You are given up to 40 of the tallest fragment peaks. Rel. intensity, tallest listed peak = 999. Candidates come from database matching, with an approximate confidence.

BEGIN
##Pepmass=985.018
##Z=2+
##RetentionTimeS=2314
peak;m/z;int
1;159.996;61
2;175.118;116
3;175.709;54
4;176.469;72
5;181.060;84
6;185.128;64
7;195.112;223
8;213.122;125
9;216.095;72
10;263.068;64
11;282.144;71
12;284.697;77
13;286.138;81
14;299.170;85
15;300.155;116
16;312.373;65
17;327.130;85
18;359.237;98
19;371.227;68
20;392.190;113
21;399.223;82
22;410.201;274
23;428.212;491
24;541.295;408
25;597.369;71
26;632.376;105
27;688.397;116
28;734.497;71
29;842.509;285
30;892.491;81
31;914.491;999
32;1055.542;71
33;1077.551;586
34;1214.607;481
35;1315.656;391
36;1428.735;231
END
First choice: (ac)-IGSQILTHYPETVEIAR
Est. probability: 90%
Not ruled out: none
Modifications: acetylation on the N-terminus; Molecular formula: C88H141N23O28; Backbone bonds with an ion: 11 of 16; Taxon: Flavobacterium johnsoniae
Peak identities: 175.118 y1 | 185.128 a2 | 195.112 b2-H2O | 213.122 b2 | 216.095 int SQ | 282.144 b3-H2O | 300.155 b3 | 359.237 y3 | 410.201 b4-H2O | 428.212 b4 | 541.295 b5 | 688.397 y6 | 892.491 b8 | 914.491 y8 | 1055.542 b9 | 1077.551 y9 | 1214.607 y10 | 1315.656 y11 | 1428.735 y12

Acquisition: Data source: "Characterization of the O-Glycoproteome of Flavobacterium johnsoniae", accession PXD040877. Sample from Flavobacterium johnsoniae UW101. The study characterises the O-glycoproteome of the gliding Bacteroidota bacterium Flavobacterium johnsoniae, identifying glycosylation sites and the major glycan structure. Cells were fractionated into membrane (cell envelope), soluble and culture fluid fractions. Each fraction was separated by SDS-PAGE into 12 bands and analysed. The proteins underwent trypsin digestion. Instrument | Orbitrap Fusion Lumos.